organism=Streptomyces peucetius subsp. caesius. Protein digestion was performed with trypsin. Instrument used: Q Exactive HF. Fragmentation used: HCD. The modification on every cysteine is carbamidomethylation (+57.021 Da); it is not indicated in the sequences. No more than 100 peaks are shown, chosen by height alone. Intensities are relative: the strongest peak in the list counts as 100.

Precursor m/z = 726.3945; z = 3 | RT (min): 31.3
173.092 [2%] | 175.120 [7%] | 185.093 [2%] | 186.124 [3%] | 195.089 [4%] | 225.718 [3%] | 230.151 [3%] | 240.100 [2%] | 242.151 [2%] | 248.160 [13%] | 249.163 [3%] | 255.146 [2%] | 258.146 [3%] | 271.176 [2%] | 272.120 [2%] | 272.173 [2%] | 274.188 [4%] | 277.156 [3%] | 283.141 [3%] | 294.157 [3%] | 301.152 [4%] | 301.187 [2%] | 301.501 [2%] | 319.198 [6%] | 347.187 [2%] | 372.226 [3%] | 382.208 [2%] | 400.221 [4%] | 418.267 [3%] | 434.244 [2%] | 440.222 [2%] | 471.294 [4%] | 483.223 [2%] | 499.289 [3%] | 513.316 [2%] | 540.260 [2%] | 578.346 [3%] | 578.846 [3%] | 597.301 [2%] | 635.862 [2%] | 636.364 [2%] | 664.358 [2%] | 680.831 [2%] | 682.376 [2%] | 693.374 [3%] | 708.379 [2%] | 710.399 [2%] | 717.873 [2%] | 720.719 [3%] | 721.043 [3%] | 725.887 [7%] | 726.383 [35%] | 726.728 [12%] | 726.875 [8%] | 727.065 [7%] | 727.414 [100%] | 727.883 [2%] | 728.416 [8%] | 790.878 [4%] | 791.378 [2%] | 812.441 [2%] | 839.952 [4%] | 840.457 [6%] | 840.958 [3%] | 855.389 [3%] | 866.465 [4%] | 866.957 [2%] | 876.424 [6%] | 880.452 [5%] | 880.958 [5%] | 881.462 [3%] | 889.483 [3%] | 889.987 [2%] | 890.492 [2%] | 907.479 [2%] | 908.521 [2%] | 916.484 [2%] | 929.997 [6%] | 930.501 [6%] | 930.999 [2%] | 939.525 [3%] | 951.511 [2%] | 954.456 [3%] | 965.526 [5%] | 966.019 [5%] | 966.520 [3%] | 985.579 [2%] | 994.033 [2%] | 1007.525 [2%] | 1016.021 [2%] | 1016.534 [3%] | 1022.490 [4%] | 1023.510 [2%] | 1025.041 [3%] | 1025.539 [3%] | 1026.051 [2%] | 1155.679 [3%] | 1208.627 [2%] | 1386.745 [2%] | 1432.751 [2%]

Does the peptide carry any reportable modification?
None.

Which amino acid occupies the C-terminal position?
Lysine [K].

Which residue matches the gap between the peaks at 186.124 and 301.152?
The distance between the peaks is 115.028, which fits the residue mass of aspartate (D), 115.027.

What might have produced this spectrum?
KGDVVGHVDDGLGGRTPVVATK, probability 0.99

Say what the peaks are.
[(173.092, "AT internal"), (186.124, "b2"), (195.089, "GH internal"), (230.151, "y2-18"), (248.160, "y2"), (249.163, "y2 isotope"), (283.141, "b3-18"), (294.157, "VGH internal"), (301.152, "b3"), (301.187, "y3-18"), (319.198, "y3"), (347.187, "b7^2"), (372.226, "a4"), (382.208, "b4-18"), (400.221, "b4"), (418.267, "y4"), (471.294, "a5"), (499.289, "b5"), (540.260, "b11^2"), (578.346, "y12^2"), (578.846, "y12^2 isotope"), (635.862, "y13^2"), (636.364, "y13^2 isotope"), (693.374, "b7"), (720.719, "precursor-17^3"), (839.952, "y17^2"), (840.457, "y17^2 isotope"), (840.958, "y17^2 2nd isotope"), (880.452, "b18^2"), (880.958, "b18^2 isotope"), (881.462, "b18^2 2nd isotope"), (889.483, "y18^2"), (889.987, "y18^2 isotope"), (890.492, "y18^2 2nd isotope"), (907.479, "b9"), (929.997, "b19^2"), (930.501, "b19^2 isotope"), (930.999, "b19^2 2nd isotope"), (965.526, "b20^2"), (966.019, "b20^2 isotope"), (966.520, "b20^2 2nd isotope"), (985.579, "y10"), (1007.525, "b21-17^2"), (1016.021, "b21^2"), (1022.490, "b10"), (1025.041, "y21^2"), (1025.539, "y21^2 isotope"), (1155.679, "y12")]